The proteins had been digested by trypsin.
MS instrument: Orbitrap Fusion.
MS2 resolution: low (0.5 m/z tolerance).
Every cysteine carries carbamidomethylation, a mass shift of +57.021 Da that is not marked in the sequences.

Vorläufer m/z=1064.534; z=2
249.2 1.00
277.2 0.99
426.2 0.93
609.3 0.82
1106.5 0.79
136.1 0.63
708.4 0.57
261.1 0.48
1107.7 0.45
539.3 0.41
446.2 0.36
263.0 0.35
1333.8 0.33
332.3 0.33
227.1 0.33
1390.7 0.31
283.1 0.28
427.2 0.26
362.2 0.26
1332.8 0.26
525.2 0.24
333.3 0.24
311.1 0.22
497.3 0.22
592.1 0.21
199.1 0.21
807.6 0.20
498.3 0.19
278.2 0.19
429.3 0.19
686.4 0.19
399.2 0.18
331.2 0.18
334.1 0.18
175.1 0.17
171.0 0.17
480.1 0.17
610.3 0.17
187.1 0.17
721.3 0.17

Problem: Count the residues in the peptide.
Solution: Peptide length = 20 residues.

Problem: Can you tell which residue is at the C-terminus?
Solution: K = lysine.

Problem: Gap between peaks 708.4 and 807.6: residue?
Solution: Gap: 99.2 | Match: valine (V) | Residue mass: 99.1

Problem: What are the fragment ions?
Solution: 261.1: y3 +GGK | 332.3: y4 +A | 446.2: y5 +N | 609.3: y6 +Y | 708.4: y7 +V | 807.6: y8 +V | 1106.5: y11 +PTT | 1332.8: y13 +PE | 277.2: b2 +IY | 539.3: b4 +FD | 187.1: y2-NH3 | 429.3: y5-NH3 | 686.4: y14-H2O^2+ | 721.3: b6-H2O | 249.2: a2 | 136.1: immonium Y | 1107.7: y11 isotope

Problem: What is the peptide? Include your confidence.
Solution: IYFDVTGPEPTTVVYNAGGK (99%)

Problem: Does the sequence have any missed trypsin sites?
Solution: There are none.

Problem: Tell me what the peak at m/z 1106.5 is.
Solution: m/z 1106.5, ion y11, the last 11 residues (PTTVVYNAGGK), charge 1+.